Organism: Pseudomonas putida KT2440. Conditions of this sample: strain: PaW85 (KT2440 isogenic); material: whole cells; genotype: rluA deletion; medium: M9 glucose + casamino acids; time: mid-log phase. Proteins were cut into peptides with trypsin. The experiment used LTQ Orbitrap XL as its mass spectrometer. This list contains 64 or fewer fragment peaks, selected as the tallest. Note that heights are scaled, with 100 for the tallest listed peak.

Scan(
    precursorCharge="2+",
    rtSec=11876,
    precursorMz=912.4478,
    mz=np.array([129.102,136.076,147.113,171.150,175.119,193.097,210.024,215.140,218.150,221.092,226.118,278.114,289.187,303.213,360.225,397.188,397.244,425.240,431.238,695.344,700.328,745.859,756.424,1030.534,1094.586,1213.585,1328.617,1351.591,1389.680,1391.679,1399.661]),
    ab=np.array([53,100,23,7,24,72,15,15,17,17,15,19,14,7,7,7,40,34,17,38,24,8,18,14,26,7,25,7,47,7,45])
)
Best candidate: [Gln->pyro-Glu]-QSLIADMDDHELLAAAK, 50%; alternatively [Gln->pyro-Glu]-QSLIADMDDHEILAAAK, 50%
I/L variants: identical fragment masses.
Peaks accounted for, taking the likeliest candidate:
  147.113 y1
  218.150 y2
  289.187 y3
  360.225 y4
  1213.585 y11
  1328.617 y12
  1399.661 y13
  700.328 y13(2+)
  425.240 b4
  1351.591 b12
  129.102 y1-H2O
  397.244 a4